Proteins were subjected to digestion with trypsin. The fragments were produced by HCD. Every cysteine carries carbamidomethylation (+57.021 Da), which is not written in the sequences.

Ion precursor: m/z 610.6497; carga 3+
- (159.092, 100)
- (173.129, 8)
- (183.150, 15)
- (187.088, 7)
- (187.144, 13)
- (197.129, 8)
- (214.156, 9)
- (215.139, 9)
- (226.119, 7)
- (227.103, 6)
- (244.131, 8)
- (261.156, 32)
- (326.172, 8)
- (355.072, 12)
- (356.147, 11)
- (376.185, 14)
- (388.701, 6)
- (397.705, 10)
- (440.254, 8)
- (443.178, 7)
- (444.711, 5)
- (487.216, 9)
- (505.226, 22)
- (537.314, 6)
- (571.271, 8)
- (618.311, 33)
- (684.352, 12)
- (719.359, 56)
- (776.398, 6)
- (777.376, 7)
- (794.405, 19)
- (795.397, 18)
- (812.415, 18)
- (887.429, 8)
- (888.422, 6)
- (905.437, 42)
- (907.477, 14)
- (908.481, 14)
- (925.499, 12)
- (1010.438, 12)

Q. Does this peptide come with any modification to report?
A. No, there is none to report.

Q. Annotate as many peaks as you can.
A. y2 +NK (261.156), y3 +D (376.185), y4 +E (505.226), y5 +L (618.311), y6 +T (719.359), y7 +W (905.437), b7 (812.415), b8 +I (925.499), y2-NH3 (244.131), y4-H2O (487.216), y7-H2O (887.429), y7-NH3²⁺ (444.711), b7-H2O (794.405), b7-NH3 (795.397), b7-H2O²⁺ (397.705), b8-NH3 (908.481), a2 (214.156), internal TL-CO (187.144), internal TL-H2O (197.129), internal TL (215.139), internal PE (227.103), internal PEE (356.147), internal PEES (443.178), Imm-W (159.092)

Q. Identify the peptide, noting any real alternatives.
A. QIKPEESIWTLEDNK
Probability correct: 99%
Lower-ranked matches: none found